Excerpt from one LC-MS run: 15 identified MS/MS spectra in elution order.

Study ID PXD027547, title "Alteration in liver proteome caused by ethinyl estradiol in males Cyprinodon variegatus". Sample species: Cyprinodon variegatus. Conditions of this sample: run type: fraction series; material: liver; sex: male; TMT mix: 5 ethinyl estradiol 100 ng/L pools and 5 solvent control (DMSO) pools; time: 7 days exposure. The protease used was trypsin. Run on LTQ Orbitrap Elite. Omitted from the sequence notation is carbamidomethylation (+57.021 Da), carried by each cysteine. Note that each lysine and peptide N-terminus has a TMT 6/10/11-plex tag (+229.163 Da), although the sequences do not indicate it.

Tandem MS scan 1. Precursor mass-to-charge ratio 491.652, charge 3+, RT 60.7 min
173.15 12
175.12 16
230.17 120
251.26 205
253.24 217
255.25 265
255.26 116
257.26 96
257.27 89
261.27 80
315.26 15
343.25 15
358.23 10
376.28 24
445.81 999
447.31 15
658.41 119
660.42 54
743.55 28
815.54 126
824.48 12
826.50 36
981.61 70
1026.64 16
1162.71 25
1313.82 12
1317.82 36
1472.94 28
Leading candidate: IKDPNAK
Chance of being right: 90%
PTMs: only the fixed ones; Monoisotopic mass: 1471.9331 Da
Peak identities: [(815.54, "b3"), (230.17, "intact tag"), (658.41, "y4"), (1472.94, "p"), (376.28, "y1"), (1026.64, "b5"), (447.31, "y2"), (315.26, "a1"), (343.25, "b1")]

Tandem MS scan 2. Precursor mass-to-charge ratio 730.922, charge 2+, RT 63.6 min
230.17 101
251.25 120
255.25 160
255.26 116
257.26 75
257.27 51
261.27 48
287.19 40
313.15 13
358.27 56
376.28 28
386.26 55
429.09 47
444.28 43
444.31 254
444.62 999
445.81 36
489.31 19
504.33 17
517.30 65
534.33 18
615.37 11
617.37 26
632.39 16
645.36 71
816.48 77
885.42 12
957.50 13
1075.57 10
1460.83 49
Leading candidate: GVMQPSQQK
Chance of being right: 99%
PTMs: only the fixed ones; Monoisotopic mass: 1459.8223 Da
Peak identities: [(230.17, "intact tag"), (816.48, "y5"), (645.36, "b4"), (517.30, "b3"), (358.27, "a2"), (386.26, "b2"), (1460.83, "p"), (287.19, "b1"), (376.28, "y1"), (617.37, "a4"), (489.31, "a3"), (504.33, "y2"), (632.39, "y3"), (957.50, "b7"), (615.37, "y3-NH3")]

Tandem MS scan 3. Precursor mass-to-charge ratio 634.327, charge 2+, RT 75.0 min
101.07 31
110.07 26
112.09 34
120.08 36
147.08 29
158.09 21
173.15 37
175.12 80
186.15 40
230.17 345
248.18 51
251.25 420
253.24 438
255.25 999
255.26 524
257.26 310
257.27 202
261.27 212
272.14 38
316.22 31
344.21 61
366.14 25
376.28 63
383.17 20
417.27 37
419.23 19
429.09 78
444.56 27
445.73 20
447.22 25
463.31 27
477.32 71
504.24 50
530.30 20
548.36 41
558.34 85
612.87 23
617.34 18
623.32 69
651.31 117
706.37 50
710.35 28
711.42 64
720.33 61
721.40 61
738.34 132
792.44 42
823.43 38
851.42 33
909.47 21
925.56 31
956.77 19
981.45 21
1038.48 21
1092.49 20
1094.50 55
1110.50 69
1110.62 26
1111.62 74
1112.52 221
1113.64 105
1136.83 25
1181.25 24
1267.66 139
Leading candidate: GCGFSLQNR
Chance of being right: 90%
PTMs: only the fixed ones; Monoisotopic mass: 1266.6342 Da
Peak identities: [(230.17, "intact tag"), (738.34, "b5"), (651.31, "b4"), (175.12, "y1"), (623.32, "a4"), (720.33, "b5-H2O"), (504.24, "b3"), (272.14, "y2-NH3"), (823.43, "a6"), (120.08, "imm(F)"), (112.09, "imm(R-NH3)"), (851.42, "b6"), (101.07, "imm(Q)"), (710.35, "a5"), (447.22, "b2"), (981.45, "y8"), (158.09, "y1-NH3"), (530.30, "y4"), (419.23, "a2"), (617.34, "y5")]

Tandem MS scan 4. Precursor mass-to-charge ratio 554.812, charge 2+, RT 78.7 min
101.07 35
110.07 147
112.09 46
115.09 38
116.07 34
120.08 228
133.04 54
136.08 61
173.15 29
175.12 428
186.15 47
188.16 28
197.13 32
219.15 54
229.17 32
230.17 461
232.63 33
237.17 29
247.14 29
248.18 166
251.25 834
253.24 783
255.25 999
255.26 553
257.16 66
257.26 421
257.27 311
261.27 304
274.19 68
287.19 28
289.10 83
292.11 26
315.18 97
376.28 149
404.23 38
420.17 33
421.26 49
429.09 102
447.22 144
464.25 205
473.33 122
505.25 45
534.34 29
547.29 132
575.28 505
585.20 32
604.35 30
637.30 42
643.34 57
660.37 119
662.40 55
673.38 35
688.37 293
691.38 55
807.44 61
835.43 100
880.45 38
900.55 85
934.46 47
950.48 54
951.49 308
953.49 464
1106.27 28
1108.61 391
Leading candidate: GCQIFVR
Chance of being right: 99%
PTMs: only the fixed ones; Monoisotopic mass: 1107.6062 Da
Peak identities: [(575.28, "b3"), (230.17, "intact tag"), (175.12, "y1"), (1108.61, "p"), (688.37, "b4"), (120.08, "imm(F)"), (447.22, "b2"), (547.29, "a3"), (660.37, "a4"), (835.43, "b5"), (274.19, "y2"), (257.16, "y2-NH3"), (807.44, "a5"), (662.40, "y5"), (133.04, "imm(C(cam))"), (421.26, "y3"), (112.09, "imm(R-NH3)"), (404.23, "y3-NH3"), (101.07, "imm(Q)"), (534.34, "y4"), (287.19, "b1")]

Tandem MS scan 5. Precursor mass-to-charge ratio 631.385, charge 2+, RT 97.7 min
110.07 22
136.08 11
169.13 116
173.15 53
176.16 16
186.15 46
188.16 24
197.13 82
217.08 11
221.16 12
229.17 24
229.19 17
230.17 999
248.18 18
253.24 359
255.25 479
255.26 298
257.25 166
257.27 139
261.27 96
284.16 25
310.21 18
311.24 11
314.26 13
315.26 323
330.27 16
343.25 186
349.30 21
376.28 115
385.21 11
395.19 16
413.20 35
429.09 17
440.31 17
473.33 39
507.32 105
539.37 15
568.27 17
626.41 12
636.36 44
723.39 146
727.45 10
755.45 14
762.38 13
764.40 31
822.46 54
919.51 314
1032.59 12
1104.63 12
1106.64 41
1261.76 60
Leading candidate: IPVSEMK
Chance of being right: 99%
PTMs: only the fixed ones; Monoisotopic mass: 1260.7517 Da
Peak identities: [(230.17, "intact tag"), (315.26, "a1"), (919.51, "y6"), (343.25, "b1"), (723.39, "y4"), (376.28, "y1"), (507.32, "y2"), (1261.76, "p"), (822.46, "y5"), (636.36, "y3"), (413.20, "internal PVSE"), (284.16, "internal PVS"), (440.31, "b2"), (539.37, "b3"), (755.45, "b5"), (626.41, "b4"), (727.45, "a5")]

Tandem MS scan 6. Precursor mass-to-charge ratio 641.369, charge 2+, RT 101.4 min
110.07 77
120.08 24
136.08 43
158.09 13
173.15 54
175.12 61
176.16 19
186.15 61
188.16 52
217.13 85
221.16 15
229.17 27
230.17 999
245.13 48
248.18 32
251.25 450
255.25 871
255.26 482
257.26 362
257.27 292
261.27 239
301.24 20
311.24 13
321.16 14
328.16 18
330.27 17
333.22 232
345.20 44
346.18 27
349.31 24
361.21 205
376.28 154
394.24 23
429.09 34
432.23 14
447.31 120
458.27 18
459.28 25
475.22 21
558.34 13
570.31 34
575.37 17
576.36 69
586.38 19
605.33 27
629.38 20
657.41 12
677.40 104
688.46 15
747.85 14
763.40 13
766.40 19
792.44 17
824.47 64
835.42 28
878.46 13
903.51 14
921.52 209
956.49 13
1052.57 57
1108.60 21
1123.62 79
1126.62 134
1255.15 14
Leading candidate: MPFTEAK
Chance of being right: 99%
PTMs: only the fixed ones; Monoisotopic mass: 1280.7204 Da
Peak identities: [(230.17, "intact tag"), (333.22, "a1"), (921.52, "y6"), (361.21, "b1"), (376.28, "y1"), (447.31, "y2"), (677.40, "y4"), (576.36, "y3"), (824.47, "y5"), (835.42, "b5"), (346.18, "internal PFT"), (605.33, "b3"), (120.08, "imm(F)"), (475.22, "internal PFTE"), (458.27, "b2"), (328.16, "internal PFT-H2O"), (903.51, "y6-H2O"), (558.34, "y3-H2O")]

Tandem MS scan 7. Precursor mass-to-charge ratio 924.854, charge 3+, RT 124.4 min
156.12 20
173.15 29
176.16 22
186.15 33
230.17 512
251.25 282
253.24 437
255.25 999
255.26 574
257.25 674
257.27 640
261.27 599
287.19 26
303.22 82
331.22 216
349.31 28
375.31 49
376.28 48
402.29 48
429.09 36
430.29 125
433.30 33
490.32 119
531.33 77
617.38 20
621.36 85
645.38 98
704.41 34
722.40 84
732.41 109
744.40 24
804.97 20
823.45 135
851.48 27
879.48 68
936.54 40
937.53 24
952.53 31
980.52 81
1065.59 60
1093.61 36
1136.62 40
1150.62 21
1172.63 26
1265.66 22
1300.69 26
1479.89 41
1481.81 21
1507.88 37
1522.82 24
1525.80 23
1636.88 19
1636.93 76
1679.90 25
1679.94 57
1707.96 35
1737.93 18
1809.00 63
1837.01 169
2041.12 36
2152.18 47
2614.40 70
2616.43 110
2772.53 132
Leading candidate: TVTNSFTIGKEAEITTMGGK
Chance of being right: 99%
PTMs: only the fixed ones; Monoisotopic mass: 2771.5348 Da
Peak identities: [(230.17, "intact tag"), (331.22, "b1"), (1837.01, "b13"), (823.45, "y6"), (2772.53, "p"), (430.29, "b2"), (490.32, "y3"), (732.41, "b5"), (645.38, "b4"), (621.36, "y4"), (722.40, "y5"), (303.22, "a1"), (980.52, "b7"), (531.33, "b3"), (1636.93, "b11"), (879.48, "b6"), (1065.59, "y8"), (1679.94, "y12"), (376.28, "y1"), (402.29, "a2"), (2152.18, "b16"), (1479.89, "a10"), (936.54, "y7"), (1136.62, "y9"), (1507.88, "b10"), (2041.12, "y15"), (1093.61, "b8"), (1707.96, "b12"), (704.41, "a5"), (433.30, "y2"), (952.53, "a7"), (851.48, "a6"), (1265.66, "y10"), (1150.62, "b9"), (617.38, "a4")]

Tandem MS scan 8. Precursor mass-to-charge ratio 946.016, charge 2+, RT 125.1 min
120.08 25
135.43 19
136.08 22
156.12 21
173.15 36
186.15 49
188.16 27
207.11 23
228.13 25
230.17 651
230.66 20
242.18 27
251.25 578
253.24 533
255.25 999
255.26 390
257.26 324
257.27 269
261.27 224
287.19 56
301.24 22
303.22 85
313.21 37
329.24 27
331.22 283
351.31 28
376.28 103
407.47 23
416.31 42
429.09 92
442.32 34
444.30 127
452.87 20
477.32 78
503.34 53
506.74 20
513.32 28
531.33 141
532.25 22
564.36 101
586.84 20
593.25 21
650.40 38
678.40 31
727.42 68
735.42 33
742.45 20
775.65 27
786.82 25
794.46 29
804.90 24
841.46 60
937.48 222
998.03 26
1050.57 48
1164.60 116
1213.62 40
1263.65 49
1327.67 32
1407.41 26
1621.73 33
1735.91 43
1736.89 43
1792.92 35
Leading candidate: TLSFGSDLNYSTK
Chance of being right: 99%
PTMs: only the fixed ones; Monoisotopic mass: 1890.0140 Da
Peak identities: [(230.17, "intact tag"), (331.22, "b1"), (937.48, "b7"), (531.33, "b3"), (444.30, "b2"), (1164.60, "b9"), (376.28, "y1"), (564.36, "y3"), (303.22, "a1"), (477.32, "y2"), (727.42, "y4"), (841.46, "y5"), (503.34, "a3"), (1050.57, "b8"), (416.31, "a2"), (1213.62, "y9"), (650.40, "a4"), (735.42, "b5"), (1327.67, "b10"), (678.40, "b4"), (513.32, "b3-H2O"), (120.08, "imm(F)"), (136.08, "imm(Y)")]

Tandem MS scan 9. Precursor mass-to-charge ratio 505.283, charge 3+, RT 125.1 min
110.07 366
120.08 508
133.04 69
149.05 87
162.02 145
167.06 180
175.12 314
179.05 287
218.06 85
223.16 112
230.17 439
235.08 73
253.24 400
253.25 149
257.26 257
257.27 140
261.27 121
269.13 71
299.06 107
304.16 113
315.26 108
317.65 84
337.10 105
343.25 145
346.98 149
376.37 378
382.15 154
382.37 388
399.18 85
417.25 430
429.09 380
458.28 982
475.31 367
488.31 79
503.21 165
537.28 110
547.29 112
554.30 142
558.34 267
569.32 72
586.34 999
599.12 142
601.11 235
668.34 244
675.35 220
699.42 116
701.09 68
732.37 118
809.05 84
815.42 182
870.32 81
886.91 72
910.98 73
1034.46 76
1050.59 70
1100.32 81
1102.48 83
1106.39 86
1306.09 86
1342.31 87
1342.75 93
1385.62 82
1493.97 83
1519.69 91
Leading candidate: IDQIFNHLER
Chance of being right: 99%
PTMs: only the fixed ones; Monoisotopic mass: 1512.8252 Da
Peak identities: [(586.34, "b3"), (458.28, "b2"), (120.08, "imm(F)"), (230.17, "intact tag"), (417.25, "y3"), (110.07, "imm(H)"), (175.12, "y1"), (558.34, "a3"), (668.34, "y5"), (815.42, "y6"), (343.25, "b1"), (554.30, "y4"), (699.42, "b4"), (304.16, "y2"), (537.28, "y4-NH3"), (315.26, "a1"), (399.18, "internal FNH"), (569.32, "b3-NH3")]

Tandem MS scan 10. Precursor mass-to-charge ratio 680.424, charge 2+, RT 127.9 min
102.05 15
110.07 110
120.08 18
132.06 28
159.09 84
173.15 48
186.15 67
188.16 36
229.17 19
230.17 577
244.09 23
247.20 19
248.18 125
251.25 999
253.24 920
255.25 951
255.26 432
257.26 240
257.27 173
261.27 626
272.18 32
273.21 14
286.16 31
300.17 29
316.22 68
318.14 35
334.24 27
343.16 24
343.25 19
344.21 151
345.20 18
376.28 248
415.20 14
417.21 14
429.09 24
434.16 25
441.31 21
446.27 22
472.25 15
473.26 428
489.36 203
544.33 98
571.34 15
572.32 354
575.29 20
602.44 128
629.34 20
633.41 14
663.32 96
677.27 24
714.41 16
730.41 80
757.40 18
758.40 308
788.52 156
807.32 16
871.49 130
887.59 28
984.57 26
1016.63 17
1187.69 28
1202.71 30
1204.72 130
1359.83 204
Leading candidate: NEVWILK
Chance of being right: 99%
PTMs: only the fixed ones; Monoisotopic mass: 1358.8328 Da
Peak identities: [(230.17, "intact tag"), (473.26, "b2"), (572.32, "b3"), (758.40, "b4"), (376.28, "y1"), (489.36, "y2"), (788.52, "y4"), (344.21, "b1"), (871.49, "b5"), (602.44, "y3"), (544.33, "a3"), (159.09, "imm(W)"), (730.41, "a4"), (316.22, "a1"), (887.59, "y5"), (984.57, "b6"), (1016.63, "y6"), (102.05, "imm(E)"), (415.20, "internal EVW")]

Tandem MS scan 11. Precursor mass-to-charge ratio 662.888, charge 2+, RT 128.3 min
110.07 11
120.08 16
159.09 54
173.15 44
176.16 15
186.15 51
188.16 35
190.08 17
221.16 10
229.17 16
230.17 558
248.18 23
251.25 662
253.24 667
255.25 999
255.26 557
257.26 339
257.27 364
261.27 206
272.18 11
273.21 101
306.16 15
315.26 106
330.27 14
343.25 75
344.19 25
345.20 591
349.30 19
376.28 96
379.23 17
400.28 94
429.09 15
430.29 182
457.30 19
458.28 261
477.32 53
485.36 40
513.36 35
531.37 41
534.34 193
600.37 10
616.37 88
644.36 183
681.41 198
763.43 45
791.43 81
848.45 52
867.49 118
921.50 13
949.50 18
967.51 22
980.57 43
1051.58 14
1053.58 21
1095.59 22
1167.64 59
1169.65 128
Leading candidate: DIWFGTK
Chance of being right: 99%
PTMs: only the fixed ones; Monoisotopic mass: 1323.7593 Da
Peak identities: [(345.20, "b1"), (230.17, "intact tag"), (458.28, "b2"), (681.41, "y4"), (534.34, "y3"), (644.36, "b3"), (430.29, "a2"), (867.49, "y5"), (376.28, "y1"), (616.37, "a3"), (791.43, "b4"), (159.09, "imm(W)"), (477.32, "y2"), (848.45, "b5"), (763.43, "a4"), (980.57, "y6"), (949.50, "b6"), (120.08, "imm(F)"), (921.50, "a6")]

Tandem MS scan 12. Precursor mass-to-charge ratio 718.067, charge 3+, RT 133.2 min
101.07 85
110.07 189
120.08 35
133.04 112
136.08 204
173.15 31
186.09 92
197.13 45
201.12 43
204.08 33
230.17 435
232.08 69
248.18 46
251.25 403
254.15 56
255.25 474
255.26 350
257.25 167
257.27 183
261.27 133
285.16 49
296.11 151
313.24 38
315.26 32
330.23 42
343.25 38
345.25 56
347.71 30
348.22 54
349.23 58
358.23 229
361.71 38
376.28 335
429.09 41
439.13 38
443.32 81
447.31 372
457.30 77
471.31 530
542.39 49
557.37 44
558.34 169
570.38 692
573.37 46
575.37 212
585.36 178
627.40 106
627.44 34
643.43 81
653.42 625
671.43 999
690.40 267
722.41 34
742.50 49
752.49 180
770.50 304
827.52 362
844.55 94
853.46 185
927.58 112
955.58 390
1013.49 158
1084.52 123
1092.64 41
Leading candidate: GALVTVGQLACYDQAK
Chance of being right: 99%
PTMs: only the fixed ones; Monoisotopic mass: 2151.1764 Da
Peak identities: [(671.43, "b5"), (570.38, "b4"), (653.42, "b5-H2O"), (471.31, "b3"), (230.17, "intact tag"), (955.58, "b8"), (447.31, "y2"), (827.52, "b7"), (376.28, "y1"), (770.50, "b6"), (690.40, "y4"), (358.23, "b2"), (575.37, "y3"), (136.08, "imm(Y)"), (853.46, "y5"), (752.49, "b6-H2O"), (558.34, "y3-NH3"), (1013.49, "y6"), (1084.52, "y7"), (133.04, "imm(C(cam))"), (927.58, "a8"), (186.09, "internal GQ"), (101.07, "imm(Q)"), (443.32, "a3"), (643.43, "a5"), (232.08, "internal AC"), (285.16, "internal VGQ"), (742.50, "a6"), (542.39, "a4"), (201.12, "internal VT"), (330.23, "a2"), (439.13, "internal CYD"), (204.08, "internal AC-CO")]

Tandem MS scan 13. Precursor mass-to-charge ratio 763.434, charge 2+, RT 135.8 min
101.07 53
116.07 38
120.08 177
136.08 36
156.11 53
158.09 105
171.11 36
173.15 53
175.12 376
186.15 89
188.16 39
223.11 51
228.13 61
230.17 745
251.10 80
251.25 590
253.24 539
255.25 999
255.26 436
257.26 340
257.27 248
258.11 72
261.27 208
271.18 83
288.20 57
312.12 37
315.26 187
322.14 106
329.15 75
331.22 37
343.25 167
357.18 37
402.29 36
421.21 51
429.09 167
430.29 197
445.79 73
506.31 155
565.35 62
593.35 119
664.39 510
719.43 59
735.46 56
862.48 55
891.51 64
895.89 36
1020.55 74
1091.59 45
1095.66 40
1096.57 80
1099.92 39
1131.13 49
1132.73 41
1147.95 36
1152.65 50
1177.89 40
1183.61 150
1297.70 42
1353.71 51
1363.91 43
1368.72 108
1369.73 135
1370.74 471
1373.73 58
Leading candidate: LSYAVQEAFIR
Chance of being right: 99%
PTMs: only the fixed ones; Monoisotopic mass: 1524.8503 Da
Peak identities: [(230.17, "intact tag"), (664.39, "b4"), (175.12, "y1"), (430.29, "b2"), (315.26, "a1"), (120.08, "imm(F)"), (343.25, "b1"), (506.31, "y4"), (1183.61, "y10"), (593.35, "b3"), (322.14, "internal SYA"), (158.09, "y1-NH3"), (271.18, "y2-NH3"), (1096.57, "y9"), (329.15, "internal QEA"), (1020.55, "b7"), (891.51, "b6"), (565.35, "a3"), (288.20, "y2"), (862.48, "y7"), (101.07, "imm(Q)"), (421.21, "internal SYAV"), (1091.59, "b8"), (357.18, "internal VQE"), (136.08, "imm(Y)"), (402.29, "a2")]

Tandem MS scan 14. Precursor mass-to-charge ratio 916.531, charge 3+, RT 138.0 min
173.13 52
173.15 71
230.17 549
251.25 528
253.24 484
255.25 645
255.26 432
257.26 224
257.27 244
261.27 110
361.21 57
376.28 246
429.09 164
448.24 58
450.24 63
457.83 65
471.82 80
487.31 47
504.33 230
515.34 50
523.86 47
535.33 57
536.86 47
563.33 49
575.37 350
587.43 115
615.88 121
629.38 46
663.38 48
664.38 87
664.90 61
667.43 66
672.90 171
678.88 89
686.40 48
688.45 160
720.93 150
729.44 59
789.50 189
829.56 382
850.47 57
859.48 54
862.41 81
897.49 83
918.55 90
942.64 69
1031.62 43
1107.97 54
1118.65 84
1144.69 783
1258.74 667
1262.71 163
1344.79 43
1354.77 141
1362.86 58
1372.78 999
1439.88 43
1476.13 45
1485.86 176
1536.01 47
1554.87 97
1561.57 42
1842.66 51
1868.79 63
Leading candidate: KLELSDNNLSGSLETLAQK
Chance of being right: 99%
PTMs: only the fixed ones; Monoisotopic mass: 2746.5685 Da
Peak identities: [(1372.78, "b8"), (1144.69, "b6"), (1258.74, "b7"), (230.17, "intact tag"), (829.56, "b3"), (575.37, "y3"), (376.28, "y1"), (504.33, "y2"), (789.50, "y5"), (1485.86, "b9"), (1262.71, "y10"), (688.45, "y4"), (1354.77, "b8-H2O"), (587.43, "b1"), (918.55, "y6"), (1118.65, "y8"), (471.82, "b4²⁺"), (942.64, "b4"), (850.47, "b12-NH3²⁺"), (515.34, "b5²⁺"), (487.31, "y2-NH3"), (1031.62, "y7"), (1344.79, "a8")]

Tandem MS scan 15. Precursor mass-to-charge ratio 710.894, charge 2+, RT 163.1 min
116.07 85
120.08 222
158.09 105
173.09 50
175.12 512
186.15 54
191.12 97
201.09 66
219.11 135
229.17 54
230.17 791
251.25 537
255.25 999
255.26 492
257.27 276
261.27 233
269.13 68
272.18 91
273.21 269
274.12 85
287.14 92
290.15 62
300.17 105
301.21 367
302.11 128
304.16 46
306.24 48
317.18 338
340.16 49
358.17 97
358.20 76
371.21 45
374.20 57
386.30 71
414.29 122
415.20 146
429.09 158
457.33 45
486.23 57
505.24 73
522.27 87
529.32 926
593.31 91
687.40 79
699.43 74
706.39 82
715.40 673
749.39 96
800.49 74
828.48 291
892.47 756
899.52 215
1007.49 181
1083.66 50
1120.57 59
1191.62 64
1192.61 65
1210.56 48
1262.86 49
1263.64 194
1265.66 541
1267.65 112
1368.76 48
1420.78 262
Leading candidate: AIDWLAFAER
Chance of being right: 99%
PTMs: only the fixed ones; Monoisotopic mass: 1419.7713 Da
Peak identities: [(529.32, "b3"), (230.17, "intact tag"), (892.47, "y7"), (715.40, "b4"), (175.12, "y1"), (301.21, "b1"), (828.48, "b5"), (273.21, "a1"), (1420.78, "p"), (120.08, "imm(F)"), (899.52, "b6"), (1007.49, "y8"), (415.20, "internal IDW"), (219.11, "internal AF"), (302.11, "internal DW"), (414.29, "b2"), (158.09, "y1-NH3"), (300.17, "internal WL"), (191.12, "internal AF-CO"), (358.17, "y3-NH3"), (287.14, "y2-NH3"), (593.31, "y5"), (272.18, "internal WL-CO"), (522.27, "y4"), (274.12, "internal DW-CO"), (706.39, "y6"), (687.40, "a4"), (800.49, "a5"), (505.24, "y4-NH3"), (386.30, "a2"), (201.09, "internal AE"), (290.15, "internal AFA"), (1120.57, "y9"), (486.23, "internal DWLA"), (173.09, "internal AE-CO"), (304.16, "y2"), (371.21, "internal WLA")]